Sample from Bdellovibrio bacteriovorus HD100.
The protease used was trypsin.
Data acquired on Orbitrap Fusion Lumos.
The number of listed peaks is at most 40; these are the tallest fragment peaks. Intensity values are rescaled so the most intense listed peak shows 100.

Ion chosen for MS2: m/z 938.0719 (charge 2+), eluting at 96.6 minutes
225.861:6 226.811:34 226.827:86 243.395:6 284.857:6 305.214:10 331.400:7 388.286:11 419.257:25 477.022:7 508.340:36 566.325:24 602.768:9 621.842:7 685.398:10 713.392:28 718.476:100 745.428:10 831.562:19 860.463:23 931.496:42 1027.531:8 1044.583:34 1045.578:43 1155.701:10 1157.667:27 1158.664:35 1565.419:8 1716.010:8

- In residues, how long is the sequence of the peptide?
  It has 11 residues.

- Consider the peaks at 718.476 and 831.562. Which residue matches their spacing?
  The distance between the peaks is 113.086, which fits the residue mass of leucine or isoleucine (L/I), 113.084.

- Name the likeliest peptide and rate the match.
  {"(+304.21)-NFFFALLPLGK(+304.21)": "99%"}

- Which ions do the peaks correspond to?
  intact tag 305.21, b1 419.26, y2 508.34, b2 566.33, a3 685.40, b3 713.39, y4 718.48, y5 831.56, b4 860.46, b5 931.50, b6 1044.58, b6+i 1045.58, b7 1157.67, b7+i 1158.66

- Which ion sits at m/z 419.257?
  m/z 419.257 is b1: the first residue (N), charge 1+.

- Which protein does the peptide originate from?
  Uncharacterized protein (Bd2436, Q6MKF8), residues 114 to 124.

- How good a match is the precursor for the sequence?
  With a calculated m/z of 938.0730, the error comes to -1.2 ppm.

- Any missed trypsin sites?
  Missed cleavages: none.